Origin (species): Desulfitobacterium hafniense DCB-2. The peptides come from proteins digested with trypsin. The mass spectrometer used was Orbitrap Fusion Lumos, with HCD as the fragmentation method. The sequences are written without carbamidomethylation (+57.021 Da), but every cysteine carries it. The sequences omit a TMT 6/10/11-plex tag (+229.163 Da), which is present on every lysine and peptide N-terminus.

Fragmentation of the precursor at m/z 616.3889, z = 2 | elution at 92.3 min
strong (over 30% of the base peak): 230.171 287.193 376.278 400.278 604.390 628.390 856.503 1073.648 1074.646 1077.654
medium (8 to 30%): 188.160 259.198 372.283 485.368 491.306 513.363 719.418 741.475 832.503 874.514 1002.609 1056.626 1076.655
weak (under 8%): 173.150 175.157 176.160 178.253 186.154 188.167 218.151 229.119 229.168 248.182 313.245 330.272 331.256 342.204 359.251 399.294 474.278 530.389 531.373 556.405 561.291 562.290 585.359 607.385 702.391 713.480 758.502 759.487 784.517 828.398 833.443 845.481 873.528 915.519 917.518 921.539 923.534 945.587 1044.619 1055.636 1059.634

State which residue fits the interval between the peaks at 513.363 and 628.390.
Between the peaks lies a gap of 115.027, matching aspartate (D), for which the residue mass is 115.027.

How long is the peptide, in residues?
7 residues long.

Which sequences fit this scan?
GLLDLDK - 99%

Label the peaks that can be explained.
229.119: LD internal
230.171: tag ion
259.198: a1+
287.193: b1+
342.204: LLD internal
359.251: y1-NH3+
372.283: a2+
376.278: y1+
400.278: b2+
474.278: y2-NH3+
485.368: a3+
491.306: y2+
513.363: b3+
604.390: y3+
607.385: prec-H2O++
628.390: b4+
702.391: y4-NH3+
713.480: a5+
719.418: y4+
741.475: b5+
832.503: y5+
856.503: b6+
945.587: y6+

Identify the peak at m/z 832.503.
m/z 832.503 corresponds to y5+, i.e. the last 5 residues (LDLDK), charge 1+.